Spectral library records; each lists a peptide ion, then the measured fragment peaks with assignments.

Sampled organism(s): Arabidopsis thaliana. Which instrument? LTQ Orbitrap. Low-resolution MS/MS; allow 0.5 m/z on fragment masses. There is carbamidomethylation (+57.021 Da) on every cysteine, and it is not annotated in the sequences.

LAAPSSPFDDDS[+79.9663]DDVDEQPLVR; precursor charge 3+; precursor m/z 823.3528
<peaks>
248.0/0.04
256.3/0.09 <b3>
297.7/0.08
373.2/0.05
393.3/0.05
484.5/0.91 <y4>
485.5/0.29 <y4 M+1>
527.4/0.23 <b6>
537.4/0.04
583.4/0.04
612.5/0.36 <y5>
614.7/0.07
619.6/0.03
634.2/0.05
682.5/0.07
696.5/0.04
697.6/0.08
708.4/0.06 <b14-98(2+)>
724.9/0.05
734.9/0.03
741.6/0.10 <y6>
756.7/0.07
758.0/0.13
772.7/0.05
783.9/0.05
784.9/0.26
785.5/0.06
789.9/0.09
791.2/0.58
792.0/0.04
793.0/0.09
795.1/0.04
797.9/0.10 <b15-18(2+)>
798.6/0.05
799.3/0.05
802.0/0.05
802.9/0.03
805.9/0.11
806.8/0.42 <b15(2+)>
807.6/0.25
811.0/0.10
812.0/0.08
849.5/0.13 <y14(2+)>
856.5/0.68 <y7>
857.8/0.19
864.9/0.04
880.0/0.06 <b17-98(2+)>
880.7/0.04
886.5/0.07 <b9>
897.4/0.04
919.5/0.04
920.3/0.03
923.2/0.06
929.1/0.20 <b17(2+)>
929.9/0.08
944.1/0.25 <b18-98(2+)>
962.3/0.07
971.6/0.39 <y16(2+)>
972.5/0.10
983.8/0.10
987.5/0.03
990.9/0.04
993.0/0.23
993.9/0.06
1012.6/0.05
1015.1/0.20 <y17(2+)>
1019.8/0.05
1047.7/0.08
1049.4/0.04
1052.7/0.03 <y9-18>
1058.5/0.08 <y18(2+)>
1060.6/0.07
1072.1/0.04
1084.1/0.08
1090.3/0.03
1097.9/0.18
1098.7/0.40
1103.1/0.04
1107.3/0.26 <y19(2+)>
1130.2/0.05
1133.9/0.03
1138.7/0.05 <b21-18(2+)>
1147.4/1.00 <b21(2+)>
1148.1/0.69
1148.9/0.07
1150.6/0.05
1214.8/0.05
1398.3/0.06
1399.3/0.03
1458.0/0.05
1513.3/0.21
1514.6/0.08 <b15-98>
1515.7/0.03 <b15-98 M+1>
1547.5/0.04
1612.6/0.28 <b15>
1613.5/0.10 <b15 M+1>
1729.7/0.09
1856.5/0.05
1857.7/0.09
1985.0/0.13 <b18>
</peaks>
Posterior probability: 0.98